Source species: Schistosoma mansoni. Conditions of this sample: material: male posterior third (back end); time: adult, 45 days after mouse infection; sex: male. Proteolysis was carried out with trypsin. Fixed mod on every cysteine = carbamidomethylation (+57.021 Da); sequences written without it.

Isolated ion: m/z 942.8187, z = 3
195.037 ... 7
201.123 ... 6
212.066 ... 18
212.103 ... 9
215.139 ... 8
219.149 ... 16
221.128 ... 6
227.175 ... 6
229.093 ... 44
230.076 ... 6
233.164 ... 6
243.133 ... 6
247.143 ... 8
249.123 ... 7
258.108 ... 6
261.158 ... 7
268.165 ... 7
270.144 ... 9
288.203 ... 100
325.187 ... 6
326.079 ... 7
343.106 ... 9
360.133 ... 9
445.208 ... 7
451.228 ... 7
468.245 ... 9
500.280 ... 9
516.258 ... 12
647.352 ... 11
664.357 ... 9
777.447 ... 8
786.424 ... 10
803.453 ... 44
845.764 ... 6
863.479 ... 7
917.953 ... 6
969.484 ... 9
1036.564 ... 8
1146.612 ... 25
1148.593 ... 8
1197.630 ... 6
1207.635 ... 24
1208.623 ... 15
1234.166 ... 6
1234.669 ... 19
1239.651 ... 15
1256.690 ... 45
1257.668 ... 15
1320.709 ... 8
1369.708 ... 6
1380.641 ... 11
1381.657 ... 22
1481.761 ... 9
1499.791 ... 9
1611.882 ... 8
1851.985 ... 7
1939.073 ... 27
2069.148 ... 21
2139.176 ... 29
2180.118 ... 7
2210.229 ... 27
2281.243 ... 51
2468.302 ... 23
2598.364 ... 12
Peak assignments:
| m/z | ion |
|---|---|
| 288.203 | y2 |
| 500.280 | y4 |
| 803.453 | y6 |
| 1256.690 | y10 |
| 1611.882 | y13 |
| 1939.073 | y16 |
| 2139.176 | y18 |
| 2210.229 | y19 |
| 2281.243 | y20 |
| 1234.166 | y22++ |
| 2598.364 | y23 |
| 229.093 | b2 |
| 360.133 | b3 |
| 786.424 | y6-NH3 |
| 451.228 | y7-NH3++ |
| 1239.651 | y10-NH3 |
| 1481.761 | y12-NH3 |
| 212.066 | b2-NH3 |
| 343.106 | b3-NH3 |
| 215.139 | internal TI |
| 227.175 | internal IL |
| 243.133 | internal IE |
| 258.108 | internal GEA |
| 468.245 | internal IEPQ |
| 516.258 | internal DFRP |
Match: NNMGEAAAETILIIEPQLDFRPDLR - highly likely, 90%
PTMs: none
Formula: C123H200N34O40S
Calculated monoisotopic mass: 2825.4382 Da
Share of listed intensity explained: 57%
Neutral mass: 2825.434 Da